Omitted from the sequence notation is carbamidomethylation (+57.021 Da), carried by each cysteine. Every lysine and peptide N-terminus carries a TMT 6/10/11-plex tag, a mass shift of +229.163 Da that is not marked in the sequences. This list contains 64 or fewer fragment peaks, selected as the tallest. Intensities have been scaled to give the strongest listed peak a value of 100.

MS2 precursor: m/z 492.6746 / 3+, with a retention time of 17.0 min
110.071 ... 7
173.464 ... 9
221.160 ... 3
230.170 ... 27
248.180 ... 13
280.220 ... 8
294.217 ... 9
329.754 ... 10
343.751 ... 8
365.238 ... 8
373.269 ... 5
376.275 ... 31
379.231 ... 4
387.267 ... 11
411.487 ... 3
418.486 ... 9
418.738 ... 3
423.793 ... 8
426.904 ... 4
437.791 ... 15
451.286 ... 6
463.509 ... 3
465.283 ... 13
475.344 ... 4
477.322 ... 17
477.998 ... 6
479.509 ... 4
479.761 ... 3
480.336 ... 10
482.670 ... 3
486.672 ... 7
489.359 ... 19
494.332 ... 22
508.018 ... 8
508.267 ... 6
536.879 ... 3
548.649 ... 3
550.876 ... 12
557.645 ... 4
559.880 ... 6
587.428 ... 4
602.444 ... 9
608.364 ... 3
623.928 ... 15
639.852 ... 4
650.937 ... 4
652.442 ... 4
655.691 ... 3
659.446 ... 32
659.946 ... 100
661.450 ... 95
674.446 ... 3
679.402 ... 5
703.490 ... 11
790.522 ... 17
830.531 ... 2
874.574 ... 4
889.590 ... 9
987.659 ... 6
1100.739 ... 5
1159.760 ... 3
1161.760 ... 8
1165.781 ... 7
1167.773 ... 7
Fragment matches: 376.275 y1; 489.359 y2; 602.444 y3; 703.490 y4; 790.522 y5; 889.590 y6; 587.428 b1; 294.217 b1^2+; 343.751 b2^2+; 387.267 b3^2+; 874.574 b4; 437.791 b4^2+; 987.659 b5; 494.332 b5^2+; 1100.739 b6; 550.876 b6^2+; 486.672 precursor-H2O^3+; 230.170 whole tag
Proposed sequence: KVSTLIK
Reliability: 99%
Other possibilities: nothing close
Theoretical neutral mass: 1475.0055 Da | Precursor mass error: -2.4 ppm | Neutral mass: 1475.002 Da

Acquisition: Organism of origin: Thermochaetoides thermophila. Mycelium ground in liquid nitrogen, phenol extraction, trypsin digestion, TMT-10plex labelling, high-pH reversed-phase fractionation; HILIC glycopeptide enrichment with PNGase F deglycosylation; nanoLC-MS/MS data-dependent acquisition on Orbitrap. Experimental condition: strain: CGMCC 3.17990; material: mycelium; medium: CCM medium; time: 3 days growth; temperature: 30, 50 and 55 °C mixed in one TMT set; fraction: 17. enzyme=trypsin. Fragment spectra were generated by HCD and measured on Q Exactive Plus.